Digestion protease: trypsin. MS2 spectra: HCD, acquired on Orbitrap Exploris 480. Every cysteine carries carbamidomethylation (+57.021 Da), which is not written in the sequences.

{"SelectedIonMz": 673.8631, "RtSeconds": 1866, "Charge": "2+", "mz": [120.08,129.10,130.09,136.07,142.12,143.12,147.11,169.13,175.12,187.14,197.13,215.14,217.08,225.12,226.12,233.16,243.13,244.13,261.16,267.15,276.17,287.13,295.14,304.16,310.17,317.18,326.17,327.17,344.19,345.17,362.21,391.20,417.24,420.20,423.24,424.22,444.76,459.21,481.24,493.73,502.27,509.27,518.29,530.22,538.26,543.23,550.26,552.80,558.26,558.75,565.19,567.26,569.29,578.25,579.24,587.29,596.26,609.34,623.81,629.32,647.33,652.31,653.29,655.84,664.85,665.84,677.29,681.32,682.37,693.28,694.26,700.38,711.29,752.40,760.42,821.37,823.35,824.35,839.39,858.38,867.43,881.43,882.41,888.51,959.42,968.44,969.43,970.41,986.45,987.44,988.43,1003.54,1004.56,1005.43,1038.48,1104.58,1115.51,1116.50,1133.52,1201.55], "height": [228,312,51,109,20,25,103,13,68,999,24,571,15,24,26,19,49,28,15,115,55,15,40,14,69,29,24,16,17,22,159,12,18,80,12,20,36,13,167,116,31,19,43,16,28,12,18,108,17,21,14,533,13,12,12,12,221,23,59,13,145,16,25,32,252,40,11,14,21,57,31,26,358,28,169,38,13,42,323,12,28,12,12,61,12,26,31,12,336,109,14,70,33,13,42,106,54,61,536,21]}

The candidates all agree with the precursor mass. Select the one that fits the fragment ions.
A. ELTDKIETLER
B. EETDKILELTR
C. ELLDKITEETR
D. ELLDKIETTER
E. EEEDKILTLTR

Choice A (ELTDKIETLER).

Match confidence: confident, 99%
Interpreted peaks: 175.12 -> y_1, 215.14 -> a_2, 225.12 -> b_2-H2O, 243.13 -> b_2, 287.13 -> y_2-NH3, 304.16 -> y_2, 326.17 -> b_3-H2O, 327.17 -> internal-TDK-H2O, 345.17 -> internal-TDK, 417.24 -> y_3, 444.76 -> y_7++, 459.21 -> b_4, 502.27 -> y_8++, 518.29 -> y_4, 552.80 -> y_9++, 569.29 -> b_5-H2O, 587.29 -> b_5, 609.34 -> y_10++, 629.32 -> y_5-H2O, 647.33 -> y_5, 664.85 -> prec-H2O++, 682.37 -> b_6-H2O, 700.38 -> b_6, 760.42 -> y_6, 888.51 -> y_7, 1003.54 -> y_8, 1104.58 -> y_9